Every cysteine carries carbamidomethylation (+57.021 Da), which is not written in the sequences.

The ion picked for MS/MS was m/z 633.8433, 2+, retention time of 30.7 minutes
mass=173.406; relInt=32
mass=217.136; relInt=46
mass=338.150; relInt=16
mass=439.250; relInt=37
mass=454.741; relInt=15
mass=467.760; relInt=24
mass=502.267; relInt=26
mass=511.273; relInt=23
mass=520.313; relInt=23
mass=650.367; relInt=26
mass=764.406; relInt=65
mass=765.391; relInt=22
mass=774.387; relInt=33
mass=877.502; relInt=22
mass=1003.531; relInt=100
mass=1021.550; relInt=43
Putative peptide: HQGTIINLGSVAG (0.80)
Fragment matches: 650.37 b6, 764.41 b7, 877.50 b8, 439.25 b8++, 467.76 b9++, 1021.55 b10, 511.27 b10++, 1003.53 b10-H2O, 502.27 b10-H2O++

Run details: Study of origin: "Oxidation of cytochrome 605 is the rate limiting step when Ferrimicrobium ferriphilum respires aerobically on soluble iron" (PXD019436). Material from Ferrimicrobium acidiphilum DSM 19497 was analysed. The sample: strain: DSM 19497; material: cells. Digested with trypsin. The instrument was Orbitrap Fusion, and the fragmentation method was HCD.